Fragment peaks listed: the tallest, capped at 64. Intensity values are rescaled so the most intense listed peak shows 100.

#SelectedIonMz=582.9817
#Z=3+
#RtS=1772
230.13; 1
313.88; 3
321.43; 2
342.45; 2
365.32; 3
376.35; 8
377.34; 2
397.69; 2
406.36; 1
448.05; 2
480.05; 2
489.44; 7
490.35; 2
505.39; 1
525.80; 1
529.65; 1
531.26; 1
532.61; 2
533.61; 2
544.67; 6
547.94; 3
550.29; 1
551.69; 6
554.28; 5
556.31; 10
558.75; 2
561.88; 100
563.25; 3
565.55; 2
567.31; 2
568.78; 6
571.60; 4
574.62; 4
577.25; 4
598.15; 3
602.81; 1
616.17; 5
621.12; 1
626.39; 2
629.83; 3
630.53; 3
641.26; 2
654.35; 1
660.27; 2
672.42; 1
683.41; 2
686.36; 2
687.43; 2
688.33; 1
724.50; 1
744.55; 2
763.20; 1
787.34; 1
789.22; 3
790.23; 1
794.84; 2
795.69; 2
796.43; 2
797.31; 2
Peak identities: 376.35 y1, 489.44 y2, 626.39 y3, 683.41 y4, 660.27 b4, 629.83 b9(2+), 377.34 y1 13C, 490.35 y2 13C
Top candidate: [TMT6plex]-AMVEEM[Oxidation]QGHLK[TMT6plex] [firm]
Elemental formula: C69[13C]8H129N17[15N]2O22S2 | Calculated monoisotopic mass: 1745.9210 Da | Intensity explained: 12% | Backbone bonds with an ion: 5 of 10 | Protein match: Transducin beta-like protein 2 (TBL2, Q9Y4P3) | Location: 407-417 | Stretches of unproven order: A1-E4, E5-Q7

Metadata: Sample origin: Homo sapiens. Conditions of this sample: run type: fraction series; material: hiPSC-derived pancreatic endocrine cells and adult pancreatic islets (mixed in TMT pool); extract: basic pH reversed-phase peptide fraction. Digestion: trypsin. The instrument was Orbitrap Fusion, and the fragmentation method was CID. Fragment m/z values are accurate only to about 0.5.